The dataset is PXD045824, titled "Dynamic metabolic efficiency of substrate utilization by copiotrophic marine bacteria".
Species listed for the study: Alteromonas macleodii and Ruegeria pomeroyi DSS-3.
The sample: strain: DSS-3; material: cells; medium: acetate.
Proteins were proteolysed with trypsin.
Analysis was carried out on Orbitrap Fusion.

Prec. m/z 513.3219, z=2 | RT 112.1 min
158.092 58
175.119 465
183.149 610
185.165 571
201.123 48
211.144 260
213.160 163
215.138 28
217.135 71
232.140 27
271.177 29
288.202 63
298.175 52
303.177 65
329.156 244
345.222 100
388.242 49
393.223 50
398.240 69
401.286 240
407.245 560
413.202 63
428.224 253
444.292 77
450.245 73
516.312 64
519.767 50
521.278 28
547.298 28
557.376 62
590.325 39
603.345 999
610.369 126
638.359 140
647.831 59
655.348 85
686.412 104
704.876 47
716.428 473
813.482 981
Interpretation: VLPLSDLLR 99%
Mods: none
Molecular formula: C47H84N12O13
Theoretical neutral mass: 1024.6281 Da
Backbone bonds with an ion: 7 of 8
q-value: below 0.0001
Source protein: Hydantoinase/oxoprolinase family protein (SPO3739, Q5LM25)
Location: 395-403
Species: Ruegeria pomeroyi
Neutral mass: 1024.629 Da
Assigned peaks: 175.119 -> y1+, 288.202 -> y2+, 401.286 -> y3+, 516.312 -> y4+, 603.345 -> y5+, 716.428 -> y6+, 813.482 -> y7+, 407.245 -> y7++, 213.160 -> b2+, 158.092 -> y1-NH3+, 271.177 -> y2-NH3+, 398.240 -> y7-H2O++, 185.165 -> a2+, 183.149 -> int LP-CO, 201.123 -> int LS, 211.144 -> int LP, 298.175 -> int PLS, 413.202 -> int PLSD
Probable second peptide in the scan: RGDVPIVSALSTLAYDGRR, 4+, precursor 512.28. Ions: 329.156 -> b3+, 388.242 -> y3+, 428.224 -> b4+, 638.359 -> b6+